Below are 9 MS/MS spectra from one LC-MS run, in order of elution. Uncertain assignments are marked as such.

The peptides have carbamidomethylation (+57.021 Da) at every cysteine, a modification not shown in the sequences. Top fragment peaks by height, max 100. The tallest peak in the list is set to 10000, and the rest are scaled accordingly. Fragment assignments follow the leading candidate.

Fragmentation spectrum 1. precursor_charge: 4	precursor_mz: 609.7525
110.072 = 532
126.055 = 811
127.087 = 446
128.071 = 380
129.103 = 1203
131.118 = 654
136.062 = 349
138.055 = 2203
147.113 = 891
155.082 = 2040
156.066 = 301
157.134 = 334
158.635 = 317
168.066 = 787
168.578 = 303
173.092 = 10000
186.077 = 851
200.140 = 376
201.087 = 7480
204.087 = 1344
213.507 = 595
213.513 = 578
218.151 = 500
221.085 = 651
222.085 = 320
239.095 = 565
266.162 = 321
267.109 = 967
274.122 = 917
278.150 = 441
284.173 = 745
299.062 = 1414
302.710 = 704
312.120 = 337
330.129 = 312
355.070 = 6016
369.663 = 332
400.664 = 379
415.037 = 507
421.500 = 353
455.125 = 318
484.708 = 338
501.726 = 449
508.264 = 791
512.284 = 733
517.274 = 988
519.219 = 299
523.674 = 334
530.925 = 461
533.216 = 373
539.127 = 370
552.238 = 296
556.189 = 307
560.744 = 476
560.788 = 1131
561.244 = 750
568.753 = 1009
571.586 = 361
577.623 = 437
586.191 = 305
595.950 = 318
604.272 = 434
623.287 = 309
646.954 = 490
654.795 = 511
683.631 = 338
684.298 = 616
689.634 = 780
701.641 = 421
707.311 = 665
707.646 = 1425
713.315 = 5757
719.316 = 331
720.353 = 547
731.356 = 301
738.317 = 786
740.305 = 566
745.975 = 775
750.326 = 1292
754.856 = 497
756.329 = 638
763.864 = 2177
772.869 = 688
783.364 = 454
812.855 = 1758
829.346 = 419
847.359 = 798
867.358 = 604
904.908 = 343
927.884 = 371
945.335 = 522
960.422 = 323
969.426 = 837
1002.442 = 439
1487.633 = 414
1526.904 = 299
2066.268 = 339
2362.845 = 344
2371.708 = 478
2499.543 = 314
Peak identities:
147.113 → y1
284.173 → y2
508.264 → y4
623.287 → y5
738.317 → y6
369.663 → y6++
867.358 → y7
484.708 → y8++
745.975 → y19+++
201.087 → b2
129.103 → y1-H2O
266.162 → y2-H2O
519.219 → y9-H3PO4++
568.753 → y10-H3PO4++
604.272 → y11-H3PO4++
654.795 → y12-H3PO4++
719.316 → y13-H3PO4++
783.364 → y14-H3PO4++
904.908 → y16-H3PO4++
969.426 → y17-H3PO4++
173.092 → a2
312.120 → int EAE-H2O
330.129 → int EAE
110.072 → immonium H
ID: AEAEENEKETAVS[Phospho]TEDDSHHK - 0.98
Elemental formula: C94H147N28O46P
Precursor mass error: +1.9 ppm
Explained intensity: 34%

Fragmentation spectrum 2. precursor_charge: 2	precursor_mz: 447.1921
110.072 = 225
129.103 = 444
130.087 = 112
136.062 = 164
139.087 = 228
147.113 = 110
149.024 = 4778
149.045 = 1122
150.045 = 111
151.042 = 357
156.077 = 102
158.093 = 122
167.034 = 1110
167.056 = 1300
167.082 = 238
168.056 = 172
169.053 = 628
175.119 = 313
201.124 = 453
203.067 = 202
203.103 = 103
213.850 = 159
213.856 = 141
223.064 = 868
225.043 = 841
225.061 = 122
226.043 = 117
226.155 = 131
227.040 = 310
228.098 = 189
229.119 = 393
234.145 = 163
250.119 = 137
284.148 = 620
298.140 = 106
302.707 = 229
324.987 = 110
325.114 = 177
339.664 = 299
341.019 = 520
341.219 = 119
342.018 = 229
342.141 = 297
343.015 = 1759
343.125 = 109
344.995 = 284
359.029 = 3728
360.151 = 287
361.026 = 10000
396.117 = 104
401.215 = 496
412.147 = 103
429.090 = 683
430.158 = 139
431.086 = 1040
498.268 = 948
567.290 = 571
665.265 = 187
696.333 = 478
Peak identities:
175.119 → y1
401.215 → y3
498.268 → y4
665.265 → y5
229.119 → b2
396.117 → b3
158.093 → y1-NH3
567.290 → y5-H3PO4
284.148 → y5-H3PO4++
696.333 → y6-H3PO4
298.140 → b3-H3PO4
201.124 → a2
ID: VES[Phospho]PPER - 0.90
Elemental formula: C34H57N10O16P
Precursor mass error: +0.5 ppm
Explained intensity: 12%

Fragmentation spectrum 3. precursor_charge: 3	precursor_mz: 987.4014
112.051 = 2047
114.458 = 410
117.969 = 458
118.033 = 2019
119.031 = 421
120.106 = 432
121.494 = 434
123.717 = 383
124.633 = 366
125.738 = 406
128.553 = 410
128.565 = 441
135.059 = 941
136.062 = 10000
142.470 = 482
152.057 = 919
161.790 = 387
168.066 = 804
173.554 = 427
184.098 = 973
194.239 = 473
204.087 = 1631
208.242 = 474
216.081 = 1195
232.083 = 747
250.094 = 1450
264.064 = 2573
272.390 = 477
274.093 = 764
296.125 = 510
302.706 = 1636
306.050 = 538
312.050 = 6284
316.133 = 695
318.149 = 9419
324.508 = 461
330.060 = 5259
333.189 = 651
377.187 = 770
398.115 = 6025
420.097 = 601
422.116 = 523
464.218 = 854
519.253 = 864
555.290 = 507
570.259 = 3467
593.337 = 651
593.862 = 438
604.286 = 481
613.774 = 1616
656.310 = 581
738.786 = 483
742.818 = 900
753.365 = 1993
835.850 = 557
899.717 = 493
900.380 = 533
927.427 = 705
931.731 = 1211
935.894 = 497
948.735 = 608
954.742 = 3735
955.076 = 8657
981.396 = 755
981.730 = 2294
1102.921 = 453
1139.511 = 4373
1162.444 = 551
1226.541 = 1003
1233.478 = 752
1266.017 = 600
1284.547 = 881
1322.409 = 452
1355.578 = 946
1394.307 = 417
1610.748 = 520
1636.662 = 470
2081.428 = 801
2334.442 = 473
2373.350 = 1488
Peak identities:
333.189 → y3
519.253 → y5
656.310 → y6
753.365 → y7
377.187 → y7++
927.427 → y9
464.218 → y9++
1139.511 → y11
570.259 → y11++
1226.541 → y12
613.774 → y12++
1355.578 → y13
742.818 → y14++
835.850 → y16++
931.731 → y27+++
1162.444 → b10
1233.478 → b11
738.786 → b14++
296.125 → b3-H3PO4
1636.662 → b16-H3PO4
954.742 → parent-H3PO4+++
981.396 → parent-H2O+++
981.730 → parent-NH3+++
955.076 → parent-H3PO4+++ M+1
ID: S[Phospho]PEGPREEEAAGGEEESPDSSPHGEASR - 0.90
Elemental formula: C114H175N36O55P
Precursor mass error: +2.8 ppm
Explained intensity: 34%

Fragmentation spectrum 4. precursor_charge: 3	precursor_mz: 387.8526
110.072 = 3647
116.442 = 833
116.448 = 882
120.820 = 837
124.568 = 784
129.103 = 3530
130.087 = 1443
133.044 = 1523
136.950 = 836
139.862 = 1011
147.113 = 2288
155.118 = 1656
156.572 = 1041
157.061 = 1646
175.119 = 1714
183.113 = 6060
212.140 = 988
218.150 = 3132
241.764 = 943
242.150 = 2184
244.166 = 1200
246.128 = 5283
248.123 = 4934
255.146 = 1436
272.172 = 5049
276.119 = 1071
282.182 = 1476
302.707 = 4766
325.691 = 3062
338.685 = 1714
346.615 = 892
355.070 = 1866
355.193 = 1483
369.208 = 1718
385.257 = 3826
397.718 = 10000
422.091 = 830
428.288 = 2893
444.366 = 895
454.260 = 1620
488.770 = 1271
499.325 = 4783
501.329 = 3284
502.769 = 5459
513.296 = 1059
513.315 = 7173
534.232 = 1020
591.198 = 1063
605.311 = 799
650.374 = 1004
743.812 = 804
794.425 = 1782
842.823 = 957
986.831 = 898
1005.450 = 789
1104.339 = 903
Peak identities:
175.119 → y1
272.172 → y2
385.257 → y3
513.315 → y4
650.374 → y5
325.691 → y5++
369.208 → y6++
794.425 → y7
397.718 → y7++
454.260 → y8++
255.146 → y2-NH3
488.770 → y9-H3PO4++
157.061 → b2-H3PO4
355.193 → parent-H3PO4+++
110.072 → immonium H
ID: SS[Phospho]LGSHQLPR - 0.85 or S[Phospho]SLGSHQLPR - 0.15
Too few site-determining ions to place the modification firmly.
Elemental formula: C45H77N16O18P
Precursor mass error: +1.7 ppm
Explained intensity: 37%

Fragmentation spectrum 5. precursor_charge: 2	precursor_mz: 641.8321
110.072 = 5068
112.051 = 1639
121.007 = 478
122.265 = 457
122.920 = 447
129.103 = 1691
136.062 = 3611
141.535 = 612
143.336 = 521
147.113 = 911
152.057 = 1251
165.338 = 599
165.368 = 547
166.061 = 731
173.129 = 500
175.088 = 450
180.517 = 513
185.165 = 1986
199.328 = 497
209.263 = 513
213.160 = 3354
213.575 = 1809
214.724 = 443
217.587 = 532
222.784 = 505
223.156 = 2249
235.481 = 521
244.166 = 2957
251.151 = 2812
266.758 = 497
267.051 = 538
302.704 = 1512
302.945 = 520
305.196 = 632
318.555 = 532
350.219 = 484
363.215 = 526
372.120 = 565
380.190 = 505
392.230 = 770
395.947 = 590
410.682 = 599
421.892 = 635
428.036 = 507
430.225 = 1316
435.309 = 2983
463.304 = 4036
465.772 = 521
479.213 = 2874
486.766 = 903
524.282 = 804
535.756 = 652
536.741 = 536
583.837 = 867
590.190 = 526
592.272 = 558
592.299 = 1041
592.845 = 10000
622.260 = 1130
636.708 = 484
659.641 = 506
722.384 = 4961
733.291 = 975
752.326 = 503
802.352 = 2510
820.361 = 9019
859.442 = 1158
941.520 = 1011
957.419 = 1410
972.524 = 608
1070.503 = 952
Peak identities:
147.113 → y1
244.166 → y2
622.260 → y5
820.361 → y7
410.682 → y7++
957.419 → y8
479.213 → y8++
1070.503 → y9
535.756 → y9++
592.299 → y10++
213.160 → b2
463.304 → b4
129.103 → y1-H2O
524.282 → y5-H3PO4
722.384 → y7-H3PO4
802.352 → y7-H2O
859.442 → y8-H3PO4
430.225 → y8-H3PO4++
972.524 → y9-H3PO4
486.766 → y9-H3PO4++
941.520 → b9-H3PO4
185.165 → a2
435.309 → a4
592.845 → parent-H3PO4++
223.156 → int LH-CO
251.151 → int LH
110.072 → immonium H
ID: VILHPTPNS[Phospho]PK - 0.99
Elemental formula: C55H92N15O18P
Precursor mass error: +1.1 ppm
Explained intensity: 69%

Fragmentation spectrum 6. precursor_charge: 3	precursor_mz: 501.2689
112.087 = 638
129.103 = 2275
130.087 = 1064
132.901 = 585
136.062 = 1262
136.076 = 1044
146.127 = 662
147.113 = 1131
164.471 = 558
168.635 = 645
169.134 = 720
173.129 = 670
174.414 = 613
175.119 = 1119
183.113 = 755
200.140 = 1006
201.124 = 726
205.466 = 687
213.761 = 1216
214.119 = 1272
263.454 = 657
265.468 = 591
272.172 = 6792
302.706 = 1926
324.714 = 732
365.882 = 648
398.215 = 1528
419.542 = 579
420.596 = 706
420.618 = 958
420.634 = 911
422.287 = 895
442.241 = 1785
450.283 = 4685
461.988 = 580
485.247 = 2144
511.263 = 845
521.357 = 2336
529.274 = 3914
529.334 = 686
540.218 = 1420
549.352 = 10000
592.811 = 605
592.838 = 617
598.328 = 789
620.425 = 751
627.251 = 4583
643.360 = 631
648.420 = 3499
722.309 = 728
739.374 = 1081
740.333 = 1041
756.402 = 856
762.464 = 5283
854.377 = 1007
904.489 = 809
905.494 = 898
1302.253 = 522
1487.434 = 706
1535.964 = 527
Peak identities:
175.119 → y1
272.172 → y2
540.218 → y4
627.251 → y5
740.333 → y6
854.377 → y7
450.283 → b4
549.352 → b5
648.420 → b6
324.714 → b6++
762.464 → b7
442.241 → y4-H3PO4
529.274 → y5-H3PO4
756.402 → y7-H3PO4
422.287 → a4
521.357 → a5
620.425 → a6
173.129 → int LS-CO
183.113 → int LS-H2O
201.124 → int LS
214.119 → int VN
112.087 → immonium R-NH3
ID: RPPVVVNLSTS[Phospho]PR - 0.95
Elemental formula: C62H109N20O21P
Precursor mass error: +2.3 ppm
Explained intensity: 62%

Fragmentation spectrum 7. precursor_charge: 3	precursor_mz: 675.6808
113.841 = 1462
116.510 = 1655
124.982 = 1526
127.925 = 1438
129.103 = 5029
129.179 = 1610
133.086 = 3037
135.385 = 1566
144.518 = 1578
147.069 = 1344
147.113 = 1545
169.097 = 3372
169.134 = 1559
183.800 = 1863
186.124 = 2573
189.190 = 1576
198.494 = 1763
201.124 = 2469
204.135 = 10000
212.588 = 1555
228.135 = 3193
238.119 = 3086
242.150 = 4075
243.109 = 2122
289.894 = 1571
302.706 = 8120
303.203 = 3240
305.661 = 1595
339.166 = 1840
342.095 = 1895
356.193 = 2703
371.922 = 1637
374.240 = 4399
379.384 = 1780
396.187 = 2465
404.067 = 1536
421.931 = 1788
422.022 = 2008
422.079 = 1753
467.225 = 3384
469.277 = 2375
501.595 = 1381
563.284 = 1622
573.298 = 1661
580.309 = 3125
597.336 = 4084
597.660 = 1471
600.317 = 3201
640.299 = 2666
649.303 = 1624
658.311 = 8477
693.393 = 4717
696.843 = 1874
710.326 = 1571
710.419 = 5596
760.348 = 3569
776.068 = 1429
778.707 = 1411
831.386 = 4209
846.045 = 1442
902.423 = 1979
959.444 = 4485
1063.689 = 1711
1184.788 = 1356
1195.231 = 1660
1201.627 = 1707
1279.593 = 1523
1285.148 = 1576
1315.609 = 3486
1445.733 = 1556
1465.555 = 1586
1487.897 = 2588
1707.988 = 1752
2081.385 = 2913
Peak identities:
1315.609 → y10
658.311 → y10++
242.150 → b2
469.277 → b4
597.336 → b5
710.419 → b6
649.303 → y10-H2O++
580.309 → b5-NH3
693.393 → b6-NH3
356.193 → int VQQ
ID: QLVQQLEARMEFAWIY - 0.90
Elemental formula: C94H141N23O25S
Precursor mass error: +0.8 ppm
Explained intensity: 21%

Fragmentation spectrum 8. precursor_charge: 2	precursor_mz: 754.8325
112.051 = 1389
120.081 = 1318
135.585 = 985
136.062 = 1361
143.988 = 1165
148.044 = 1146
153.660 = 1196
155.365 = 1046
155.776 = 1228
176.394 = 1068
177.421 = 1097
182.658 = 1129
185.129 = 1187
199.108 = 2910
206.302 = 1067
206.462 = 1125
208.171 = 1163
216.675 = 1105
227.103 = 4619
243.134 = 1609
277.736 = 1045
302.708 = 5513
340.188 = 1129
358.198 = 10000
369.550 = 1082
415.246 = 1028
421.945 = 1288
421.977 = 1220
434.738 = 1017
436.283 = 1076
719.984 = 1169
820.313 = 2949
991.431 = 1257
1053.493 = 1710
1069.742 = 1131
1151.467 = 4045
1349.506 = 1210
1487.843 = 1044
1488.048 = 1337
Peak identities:
358.198 → y3
820.313 → b7
1151.467 → b10
243.134 → y2-H2O
340.188 → y3-H2O
1053.493 → b10-H3PO4
ID: VPS[Phospho]PTEEPYAPEL - 0.50 or VPSPT[Phospho]EEPYAPEL - 0.10 or other - 0.40
Too few site-determining ions to place the modification firmly.

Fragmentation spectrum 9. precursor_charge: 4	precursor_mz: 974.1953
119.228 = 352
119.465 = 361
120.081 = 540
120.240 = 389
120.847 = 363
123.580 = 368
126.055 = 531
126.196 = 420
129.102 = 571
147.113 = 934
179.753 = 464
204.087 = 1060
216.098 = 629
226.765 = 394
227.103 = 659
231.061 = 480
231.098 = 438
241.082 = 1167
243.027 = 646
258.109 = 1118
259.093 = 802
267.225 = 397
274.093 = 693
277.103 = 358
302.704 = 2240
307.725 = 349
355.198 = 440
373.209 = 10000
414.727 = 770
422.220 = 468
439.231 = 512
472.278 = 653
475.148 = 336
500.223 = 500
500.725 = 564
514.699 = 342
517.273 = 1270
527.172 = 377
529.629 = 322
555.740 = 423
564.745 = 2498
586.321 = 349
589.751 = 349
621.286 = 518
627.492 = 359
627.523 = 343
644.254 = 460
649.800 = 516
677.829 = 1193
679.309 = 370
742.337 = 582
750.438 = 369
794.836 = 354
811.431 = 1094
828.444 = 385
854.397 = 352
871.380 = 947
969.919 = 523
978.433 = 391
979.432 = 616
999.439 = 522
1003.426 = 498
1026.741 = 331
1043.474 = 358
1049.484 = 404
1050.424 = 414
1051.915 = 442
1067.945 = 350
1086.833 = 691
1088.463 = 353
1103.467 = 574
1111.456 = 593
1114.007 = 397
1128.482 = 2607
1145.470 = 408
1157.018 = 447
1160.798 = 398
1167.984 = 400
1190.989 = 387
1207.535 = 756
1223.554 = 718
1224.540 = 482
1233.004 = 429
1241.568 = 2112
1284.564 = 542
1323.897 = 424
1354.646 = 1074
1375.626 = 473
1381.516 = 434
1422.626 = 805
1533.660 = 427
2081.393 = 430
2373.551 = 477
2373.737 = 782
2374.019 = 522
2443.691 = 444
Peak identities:
147.113 → y1
373.209 → y3
472.278 → y4
586.321 → y5
811.431 → y7
978.433 → y8
1207.535 → y10
1422.626 → y12
742.337 → b7
871.380 → b8
999.439 → b9
1128.482 → b10
1241.568 → b11
1354.646 → b12
129.102 → y1-H2O
355.198 → y3-H2O
1533.660 → y13-NH3
1111.456 → b10-NH3
1223.554 → b11-H2O
1224.540 → b11-NH3
439.231 → int PQNV
ID: QQGLEDAEQELLSDDASSVSQIQSQTQS[Phospho]PQNVPEK - 0.90
Elemental formula: C156H254N45O69P
Precursor mass error: +0.9 ppm
Explained intensity: 39%

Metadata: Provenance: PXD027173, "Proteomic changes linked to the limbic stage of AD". The biological source of the sample is Homo sapiens. Conditions of this sample: material: brain tissue, hippocampal formation; clinical group: Alzheimer's disease (Braak stage III-IV); extract: Fe(III)-IMAC phosphopeptide enrichment. The proteins underwent trypsin digestion. Tandem mass spectra were obtained on Q Exactive HF by means of HCD fragmentation.